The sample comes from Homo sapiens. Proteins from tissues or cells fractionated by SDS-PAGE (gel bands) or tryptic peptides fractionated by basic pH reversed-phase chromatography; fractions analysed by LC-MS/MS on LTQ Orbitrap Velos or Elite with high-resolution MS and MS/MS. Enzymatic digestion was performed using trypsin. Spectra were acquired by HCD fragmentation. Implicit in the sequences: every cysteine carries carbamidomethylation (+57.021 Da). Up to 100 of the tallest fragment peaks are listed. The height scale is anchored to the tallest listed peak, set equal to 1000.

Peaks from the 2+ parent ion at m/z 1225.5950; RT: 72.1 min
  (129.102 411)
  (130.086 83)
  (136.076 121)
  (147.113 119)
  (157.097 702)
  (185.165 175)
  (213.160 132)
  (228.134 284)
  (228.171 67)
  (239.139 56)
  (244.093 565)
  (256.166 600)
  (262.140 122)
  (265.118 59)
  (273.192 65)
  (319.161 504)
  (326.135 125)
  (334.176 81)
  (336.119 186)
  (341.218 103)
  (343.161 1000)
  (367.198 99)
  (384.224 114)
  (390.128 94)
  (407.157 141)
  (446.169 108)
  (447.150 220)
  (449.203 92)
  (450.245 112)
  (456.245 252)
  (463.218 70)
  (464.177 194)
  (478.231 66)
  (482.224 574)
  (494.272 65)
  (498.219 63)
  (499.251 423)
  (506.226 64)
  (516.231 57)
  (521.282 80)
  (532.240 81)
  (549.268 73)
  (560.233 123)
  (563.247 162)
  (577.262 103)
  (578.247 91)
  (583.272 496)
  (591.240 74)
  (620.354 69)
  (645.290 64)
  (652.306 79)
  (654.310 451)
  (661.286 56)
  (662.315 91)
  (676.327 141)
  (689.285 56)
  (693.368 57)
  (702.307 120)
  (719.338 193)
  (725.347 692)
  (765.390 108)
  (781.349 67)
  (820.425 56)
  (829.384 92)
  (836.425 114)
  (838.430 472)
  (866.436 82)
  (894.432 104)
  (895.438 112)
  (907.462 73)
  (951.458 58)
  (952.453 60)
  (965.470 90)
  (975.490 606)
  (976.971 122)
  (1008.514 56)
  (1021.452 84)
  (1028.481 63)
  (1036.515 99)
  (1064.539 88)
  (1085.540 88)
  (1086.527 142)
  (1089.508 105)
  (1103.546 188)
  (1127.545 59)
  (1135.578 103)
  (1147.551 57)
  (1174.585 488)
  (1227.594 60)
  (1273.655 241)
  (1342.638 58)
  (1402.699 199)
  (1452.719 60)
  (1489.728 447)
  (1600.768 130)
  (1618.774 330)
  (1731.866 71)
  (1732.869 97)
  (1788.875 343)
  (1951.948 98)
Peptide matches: {"(carb)-LVQDYGLESEVAQHLAATYGDK": "very high"}
Molecular formula: C107H164N28O38
Error: -0.3 ppm
Intensity explained: 74%
Bonds covered: 21 of 21
From protein: Glycerol-3-phosphate dehydrogenase, mitochondrial (GPD2, P43304)
Location: 483-504
Taxon: Homo sapiens
Fragment annotation:
- a(1), 129.10
- y(1)-NH3, 130.09
- imm. Y, 136.08
- y(1), 147.11
- b(1), 157.10
- internal-VQ, 228.13
- a(2), 228.17
- internal-QD, 244.09
- b(2), 256.17
- y(2), 262.14
- internal-TY, 265.12
- y(3), 319.16
- internal-YGL, 334.18
- internal-DYG, 336.12
- internal-VQD, 343.16
- b(3)-NH3, 367.20
- b(3), 384.22
- internal-QDY, 407.16
- internal-DYGL, 449.20
- internal-AQHL, 450.25
- internal-YGLE, 463.22
- internal-QDYG, 464.18
- y(4), 482.22
- b(4), 499.25
- internal-VQDY, 506.23
- y(5), 583.27
- b(5)-NH3, 645.29
- y(6), 654.31
- b(5), 662.32
- b(6)-NH3, 702.31
- b(6), 719.34
- y(7), 725.35
- y(8)-H2O, 820.43
- y(8), 838.43
- y(16)^2, 866.44
- y(9), 975.49
- y(10)-H2O, 1085.54
- y(10)-NH3, 1086.53
- y(20)-NH3^2, 1089.51
- y(10), 1103.55
- y(21)^2, 1147.55
- y(11), 1174.59
- y(12), 1273.66
- y(13), 1402.70
- y(14), 1489.73
- y(15)-H2O, 1600.77
- y(15), 1618.77
- y(16), 1731.87
- y(16) iso1, 1732.87
- y(17), 1788.88
- y(18), 1951.95